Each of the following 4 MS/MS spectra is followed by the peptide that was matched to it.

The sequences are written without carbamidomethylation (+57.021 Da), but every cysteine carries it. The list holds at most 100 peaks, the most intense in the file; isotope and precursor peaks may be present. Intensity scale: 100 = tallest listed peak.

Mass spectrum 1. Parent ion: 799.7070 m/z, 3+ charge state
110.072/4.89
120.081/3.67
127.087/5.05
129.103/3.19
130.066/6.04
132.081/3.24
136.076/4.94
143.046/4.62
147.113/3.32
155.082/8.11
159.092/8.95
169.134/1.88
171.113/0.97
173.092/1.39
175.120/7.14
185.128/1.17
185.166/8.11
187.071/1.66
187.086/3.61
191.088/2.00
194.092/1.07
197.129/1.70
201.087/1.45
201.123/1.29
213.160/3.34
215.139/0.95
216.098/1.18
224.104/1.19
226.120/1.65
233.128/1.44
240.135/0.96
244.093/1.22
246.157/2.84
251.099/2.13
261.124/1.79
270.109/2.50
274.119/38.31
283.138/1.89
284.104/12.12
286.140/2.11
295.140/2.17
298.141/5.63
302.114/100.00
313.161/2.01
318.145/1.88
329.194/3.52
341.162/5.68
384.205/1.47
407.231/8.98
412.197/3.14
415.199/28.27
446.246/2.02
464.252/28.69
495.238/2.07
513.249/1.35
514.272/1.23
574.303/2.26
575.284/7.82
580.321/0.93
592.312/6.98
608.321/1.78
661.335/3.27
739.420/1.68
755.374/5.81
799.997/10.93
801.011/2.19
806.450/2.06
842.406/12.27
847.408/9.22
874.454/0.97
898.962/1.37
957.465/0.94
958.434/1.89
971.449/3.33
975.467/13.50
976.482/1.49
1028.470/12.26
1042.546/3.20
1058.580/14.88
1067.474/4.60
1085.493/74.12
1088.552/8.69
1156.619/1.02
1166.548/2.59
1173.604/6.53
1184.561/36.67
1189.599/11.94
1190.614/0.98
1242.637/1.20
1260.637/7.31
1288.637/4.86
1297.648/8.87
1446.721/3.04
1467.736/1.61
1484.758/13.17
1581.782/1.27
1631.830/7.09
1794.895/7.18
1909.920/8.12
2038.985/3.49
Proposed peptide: EGTAEDYFPVN[Deamidated]DYRPLAEGPR
Posterior probability: 0.90
Mods: deamidation on N11
Theoretical neutral mass: 2396.0921 Da
Neutral mass: 2396.099 Da
Matched peaks:
imm F: 120.081
imm Y: 136.076
y1: 175.120
b2: 187.071
b3-18: 270.109
y3: 329.194
y7: 739.420
y9: 1058.580
y10: 1173.604
y11: 1288.637
y13-17: 1467.736
y13: 1484.758
y14: 1631.830
y15: 1794.895
y16: 1909.920
y17: 2038.985

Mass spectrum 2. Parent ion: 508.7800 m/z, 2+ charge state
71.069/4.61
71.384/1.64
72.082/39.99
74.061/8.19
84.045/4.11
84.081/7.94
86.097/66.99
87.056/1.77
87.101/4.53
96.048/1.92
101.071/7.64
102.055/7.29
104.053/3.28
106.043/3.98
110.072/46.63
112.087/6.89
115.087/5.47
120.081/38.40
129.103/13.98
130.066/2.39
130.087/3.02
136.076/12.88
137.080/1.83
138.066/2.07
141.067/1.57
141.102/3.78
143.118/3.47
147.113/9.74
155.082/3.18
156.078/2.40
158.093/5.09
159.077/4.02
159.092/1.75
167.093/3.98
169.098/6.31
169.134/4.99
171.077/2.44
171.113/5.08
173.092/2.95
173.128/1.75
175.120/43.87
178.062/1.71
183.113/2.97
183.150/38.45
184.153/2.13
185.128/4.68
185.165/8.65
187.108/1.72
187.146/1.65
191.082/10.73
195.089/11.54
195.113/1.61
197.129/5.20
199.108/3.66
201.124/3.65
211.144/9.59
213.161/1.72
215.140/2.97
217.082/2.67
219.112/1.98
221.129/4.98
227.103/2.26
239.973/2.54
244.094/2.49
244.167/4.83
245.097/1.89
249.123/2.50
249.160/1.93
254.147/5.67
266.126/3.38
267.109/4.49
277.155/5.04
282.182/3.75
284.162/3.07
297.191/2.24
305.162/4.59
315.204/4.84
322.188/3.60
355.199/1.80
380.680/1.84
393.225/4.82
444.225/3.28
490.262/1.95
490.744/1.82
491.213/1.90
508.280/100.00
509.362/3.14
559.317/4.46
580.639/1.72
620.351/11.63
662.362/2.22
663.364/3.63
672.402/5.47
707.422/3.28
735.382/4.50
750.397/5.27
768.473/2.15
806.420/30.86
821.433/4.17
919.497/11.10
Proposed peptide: PIADFQGLR
Posterior probability: 0.98
Mods: none
Theoretical neutral mass: 1015.5451 Da
Neutral mass: 1015.545 Da
Matched peaks:
imm Q-17: 84.045
imm L/I: 86.097
imm L/I 13C: 87.101
imm Q: 101.071
imm R-17: 112.087
imm F: 120.081
y1-17: 158.093
y1: 175.120
a2: 183.150
a2 13C: 184.153
b2: 211.144
b3: 282.182
y5: 620.351
y6: 735.382
y7: 806.420
y8: 919.497

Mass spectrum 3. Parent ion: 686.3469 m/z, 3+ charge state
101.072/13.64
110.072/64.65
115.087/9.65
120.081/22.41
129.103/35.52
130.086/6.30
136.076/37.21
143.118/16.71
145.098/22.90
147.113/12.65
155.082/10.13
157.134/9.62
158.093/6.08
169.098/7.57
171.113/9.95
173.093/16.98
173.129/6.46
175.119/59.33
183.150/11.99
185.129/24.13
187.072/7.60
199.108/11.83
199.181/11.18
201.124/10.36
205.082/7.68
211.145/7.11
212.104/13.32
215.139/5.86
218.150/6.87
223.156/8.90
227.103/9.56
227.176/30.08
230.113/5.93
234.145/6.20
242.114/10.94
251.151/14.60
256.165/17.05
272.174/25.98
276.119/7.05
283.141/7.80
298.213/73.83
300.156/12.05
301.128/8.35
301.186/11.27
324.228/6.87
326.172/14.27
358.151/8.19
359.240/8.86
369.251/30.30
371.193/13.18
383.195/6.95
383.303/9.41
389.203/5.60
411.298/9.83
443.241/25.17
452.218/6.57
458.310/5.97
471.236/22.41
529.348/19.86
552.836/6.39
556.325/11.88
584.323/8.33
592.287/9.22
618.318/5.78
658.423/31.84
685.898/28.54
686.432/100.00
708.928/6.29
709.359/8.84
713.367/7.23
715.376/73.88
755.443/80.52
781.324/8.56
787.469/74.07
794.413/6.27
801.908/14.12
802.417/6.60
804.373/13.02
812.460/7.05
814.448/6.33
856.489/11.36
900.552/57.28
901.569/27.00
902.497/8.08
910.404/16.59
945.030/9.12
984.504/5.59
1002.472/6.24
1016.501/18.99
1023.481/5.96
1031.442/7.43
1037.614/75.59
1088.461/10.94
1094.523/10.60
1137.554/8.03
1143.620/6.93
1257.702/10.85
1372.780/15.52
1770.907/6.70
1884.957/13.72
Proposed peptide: TAGGPAPGSTPDGLTPEAVAIR, carrying a sodium ion in place of a proton (+21.982 Da) at an undetermined site
Posterior probability: 0.90
Neutral mass: 2056.019 Da
Matched peaks:
a2: 145.098
b2-18: 155.082
y1-17: 158.093
b2: 173.093
y1: 175.119
b3-18: 212.104
b3: 230.113
y3: 359.240
y4: 458.310
y5: 529.348
y7: 755.443
y16^2+: 801.908
y8: 856.489
b12: 1031.442
b13: 1088.461
y18: 1770.907
y20: 1884.957

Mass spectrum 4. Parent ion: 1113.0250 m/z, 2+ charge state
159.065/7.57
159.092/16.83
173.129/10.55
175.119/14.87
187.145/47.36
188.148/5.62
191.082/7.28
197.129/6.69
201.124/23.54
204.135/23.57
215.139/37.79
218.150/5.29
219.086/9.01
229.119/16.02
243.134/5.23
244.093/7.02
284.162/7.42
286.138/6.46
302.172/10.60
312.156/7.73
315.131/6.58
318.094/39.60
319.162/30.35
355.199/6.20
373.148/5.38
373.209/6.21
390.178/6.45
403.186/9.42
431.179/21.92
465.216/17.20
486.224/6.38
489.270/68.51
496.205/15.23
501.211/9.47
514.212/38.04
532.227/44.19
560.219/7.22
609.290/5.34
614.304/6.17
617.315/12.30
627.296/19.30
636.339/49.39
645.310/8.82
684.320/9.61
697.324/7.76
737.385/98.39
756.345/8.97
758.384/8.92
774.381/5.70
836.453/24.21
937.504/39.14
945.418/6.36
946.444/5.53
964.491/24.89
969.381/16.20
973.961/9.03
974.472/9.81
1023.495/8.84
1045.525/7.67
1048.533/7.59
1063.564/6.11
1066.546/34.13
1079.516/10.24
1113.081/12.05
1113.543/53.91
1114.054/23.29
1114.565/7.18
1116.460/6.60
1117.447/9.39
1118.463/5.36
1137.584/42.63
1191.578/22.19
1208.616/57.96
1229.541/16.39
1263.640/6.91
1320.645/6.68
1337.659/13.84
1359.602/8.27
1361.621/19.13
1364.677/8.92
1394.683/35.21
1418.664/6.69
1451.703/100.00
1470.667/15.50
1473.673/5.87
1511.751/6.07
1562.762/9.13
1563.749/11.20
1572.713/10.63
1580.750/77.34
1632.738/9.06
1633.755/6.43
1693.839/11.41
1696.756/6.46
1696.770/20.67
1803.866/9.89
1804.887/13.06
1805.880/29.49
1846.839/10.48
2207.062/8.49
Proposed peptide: TLSDDIEGGEAAETVTFGLDGK
Posterior probability: 0.99
Mods: none
Theoretical neutral mass: 2224.0383 Da
Neutral mass: 2224.035 Da
Matched peaks:
internal LS-28: 173.129
a2: 187.145
a2 13C: 188.148
b2-18: 197.129
internal LS: 201.124
y2: 204.135
b2: 215.139
internal DI: 229.119
internal IE: 243.134
internal EGG: 244.093
b3-18: 284.162
b3: 302.172
internal GGEA: 315.131
internal SDD: 318.094
y3: 319.162
internal LSDD: 431.179
y5: 489.270
b5-18: 514.212
b5: 532.227
a6: 617.315
b6-18: 627.296
y6: 636.339
b6: 645.310
y7: 737.385
b7-18: 756.345
y8: 836.453
y9: 937.504
y10-18: 1048.533
y10: 1066.546
y11: 1137.584
y12: 1208.616
y13-17: 1320.645
y13: 1337.659
y14: 1394.683
y15: 1451.703
b15-18: 1470.667
y16: 1580.750
y17: 1693.839

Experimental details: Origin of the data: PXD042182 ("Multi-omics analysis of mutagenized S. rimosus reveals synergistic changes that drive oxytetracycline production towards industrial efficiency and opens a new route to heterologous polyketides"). Origin (species): Streptomyces rimosus subsp. rimosus. The enzyme used for digestion was trypsin. Data were collected on Q Exactive HF. Fragment peaks have been charge-reduced to 1+ wherever their charge could be determined.